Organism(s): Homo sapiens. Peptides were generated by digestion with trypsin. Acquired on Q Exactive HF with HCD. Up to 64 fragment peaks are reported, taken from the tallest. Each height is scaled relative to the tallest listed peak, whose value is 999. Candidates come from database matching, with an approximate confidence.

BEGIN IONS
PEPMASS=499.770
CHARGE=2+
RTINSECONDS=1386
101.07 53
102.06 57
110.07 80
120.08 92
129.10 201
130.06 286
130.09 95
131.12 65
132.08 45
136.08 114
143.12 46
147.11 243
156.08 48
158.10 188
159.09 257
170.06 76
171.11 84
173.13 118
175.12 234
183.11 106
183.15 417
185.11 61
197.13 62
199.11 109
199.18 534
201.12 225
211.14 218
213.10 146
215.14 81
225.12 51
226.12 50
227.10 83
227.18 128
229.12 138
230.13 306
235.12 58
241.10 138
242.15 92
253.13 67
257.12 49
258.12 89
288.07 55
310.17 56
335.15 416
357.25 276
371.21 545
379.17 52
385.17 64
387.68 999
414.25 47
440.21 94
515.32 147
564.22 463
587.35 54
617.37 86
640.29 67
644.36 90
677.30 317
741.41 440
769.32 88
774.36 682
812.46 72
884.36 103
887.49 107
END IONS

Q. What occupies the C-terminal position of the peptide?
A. That is lysine (K).

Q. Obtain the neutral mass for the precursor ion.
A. Evaluating 2 × (m/z − 1.00728) gives 997.525 Da.

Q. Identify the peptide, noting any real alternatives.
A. WAPESAPLK
Confidence: firm
Alternative assignments: none

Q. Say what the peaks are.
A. 102.06 is imm(E); 129.10 is y1-H2O; 130.09 is y1-NH3; 147.11 is y1; 159.09 is imm(W); 230.13 is a2; 258.12 is b2; 357.25 is y3; 371.21 is y7 2+; 385.17 is internal APES; 515.32 is y5; 644.36 is y6; 741.41 is y7; 812.46 is y8

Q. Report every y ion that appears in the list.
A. y1, y3, y5, y6, y7 and y8.

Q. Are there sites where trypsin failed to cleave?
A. No missed sites.

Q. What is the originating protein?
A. Cofilin-1 (CFL1, P23528), residues 104 to 112 (shared; other genes: 1).